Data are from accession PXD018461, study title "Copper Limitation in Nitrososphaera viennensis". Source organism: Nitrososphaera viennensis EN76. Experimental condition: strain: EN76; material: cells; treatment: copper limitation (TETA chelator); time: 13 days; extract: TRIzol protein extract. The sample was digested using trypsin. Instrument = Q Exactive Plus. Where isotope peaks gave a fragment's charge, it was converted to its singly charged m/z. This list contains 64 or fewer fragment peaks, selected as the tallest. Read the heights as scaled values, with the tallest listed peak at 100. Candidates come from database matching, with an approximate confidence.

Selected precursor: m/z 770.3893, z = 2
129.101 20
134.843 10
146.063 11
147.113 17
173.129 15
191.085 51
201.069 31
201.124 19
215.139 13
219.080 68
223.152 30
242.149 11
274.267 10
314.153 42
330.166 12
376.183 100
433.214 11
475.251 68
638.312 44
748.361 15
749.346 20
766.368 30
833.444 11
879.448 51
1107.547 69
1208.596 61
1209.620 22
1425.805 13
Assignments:
mz,ion
147.11,y1 +K
376.18,y3 +ND
475.25,y4 +V
638.31,y5 +Y
766.37,y6 +Q
879.45,y7 +I
1107.55,y9 +DL
1208.60,y10 +T
219.08,b2 +MS
433.21,b4 +LT
129.10,y1-H2O
748.36,y6-H2O
749.35,y6-NH3
201.07,b2-H2O
314.15,b3-H2O
191.09,a2
173.13,int. SL-CO
201.12,int. SL
215.14,int. LT
242.15,int. IQ
330.17,int. LTD
Shortlist: {"MSLTDLIQYVNDK": "99%"}
Modified residues: none
Molecular formula: C67H110N16O23S
Calculated mass: 1538.7650 Da
Error: -0.6 ppm
Intensity explained: 88%
Bonds covered: 9 of 12
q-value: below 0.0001
Protein: Argininosuccinate synthase (argG, A0A060HL48)
Position in protein: 238-250
Observed mass: 1538.764 Da